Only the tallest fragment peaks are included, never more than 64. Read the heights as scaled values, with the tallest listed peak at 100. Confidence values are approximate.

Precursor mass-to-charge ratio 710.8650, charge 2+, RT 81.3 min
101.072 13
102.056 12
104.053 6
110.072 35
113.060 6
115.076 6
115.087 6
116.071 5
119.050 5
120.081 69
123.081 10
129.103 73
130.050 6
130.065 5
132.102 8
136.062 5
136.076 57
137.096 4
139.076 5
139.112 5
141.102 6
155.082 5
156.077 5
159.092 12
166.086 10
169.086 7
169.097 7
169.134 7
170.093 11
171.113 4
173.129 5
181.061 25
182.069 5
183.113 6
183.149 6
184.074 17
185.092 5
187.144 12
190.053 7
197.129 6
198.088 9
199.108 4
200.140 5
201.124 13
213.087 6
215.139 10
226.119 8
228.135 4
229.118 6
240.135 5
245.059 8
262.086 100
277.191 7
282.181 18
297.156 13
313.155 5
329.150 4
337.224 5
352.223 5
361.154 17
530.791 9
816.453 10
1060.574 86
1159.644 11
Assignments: 104.05 immonium M, 110.07 immonium H, 120.08 immonium F, 166.09 y(1), 169.13 internal VP-28, 197.13 internal VP, 198.09 b(2)-64, 245.06 b(2)-17, 262.09 b(2), 297.16 b(3)-64, 313.16 y(2), 361.15 b(3), 530.79 y(8)(2+), 816.45 y(6), 1060.57 y(8), 1159.64 y(9)
Candidates, best first: {"NM[Oxidation]VPFPRLHFF": "98%"}
Theoretical neutral mass: 1419.7122 Da; Error: +2.3 ppm; Intensity explained: 45%; Cleavages seen: 5 of 10; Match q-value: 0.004; Order not fixed by the main ion series: N1-M2, P4-F5, P6-H9

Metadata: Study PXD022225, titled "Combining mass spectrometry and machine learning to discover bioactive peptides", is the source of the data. The sample was obtained from Mus musculus. The sample: material: brain; strain: C57BL/KS; genotype: Lepr db/+; health: lean control; time: age 15 weeks. The workflow contained no protease digestion step. Fragmentation = HCD.